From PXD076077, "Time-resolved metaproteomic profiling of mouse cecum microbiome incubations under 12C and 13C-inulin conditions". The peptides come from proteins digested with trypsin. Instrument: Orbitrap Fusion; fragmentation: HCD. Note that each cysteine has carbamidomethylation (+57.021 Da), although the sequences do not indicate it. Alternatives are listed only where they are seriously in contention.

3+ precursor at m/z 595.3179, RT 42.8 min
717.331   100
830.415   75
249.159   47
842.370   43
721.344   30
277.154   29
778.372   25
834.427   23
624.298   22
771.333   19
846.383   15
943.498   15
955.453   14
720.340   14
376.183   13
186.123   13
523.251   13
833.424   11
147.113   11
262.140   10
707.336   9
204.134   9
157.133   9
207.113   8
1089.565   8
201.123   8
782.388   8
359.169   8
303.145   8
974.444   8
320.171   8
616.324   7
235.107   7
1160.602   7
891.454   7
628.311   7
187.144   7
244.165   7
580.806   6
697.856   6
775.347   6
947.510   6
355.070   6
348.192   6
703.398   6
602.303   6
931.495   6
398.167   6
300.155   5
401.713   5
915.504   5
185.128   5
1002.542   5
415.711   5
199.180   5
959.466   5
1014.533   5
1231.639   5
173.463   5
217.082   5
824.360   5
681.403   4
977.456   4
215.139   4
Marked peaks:
147.113 → y1
186.123 → y2-18
204.134 → y2
249.159 → a2
277.154 → b2
580.806 → y12^2+
616.324 → y13^2+
681.403 → y7
697.856 → y14^2+
931.495 → y9
1014.533 → y10-18
1089.565 → y11
1160.602 → y12
1231.639 → y13
Peptide matches:
1. IYIYAAGTSYHAGLVGK - very strong, 99%
Modifications: none | Elemental formula: C84H126N20O23 | Explained intensity: 20% | Bond coverage: 9 of 16 | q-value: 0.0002
Likely also present: YRPNADIIAM(ox)TFNDK [z=3] - y2 262.140, b2 320.171, y3 376.183, y4 523.251, b5 602.303, y5 624.298, b6 717.331, y6 771.333, b7 830.415, y7 842.370, b8 943.498, y8 955.453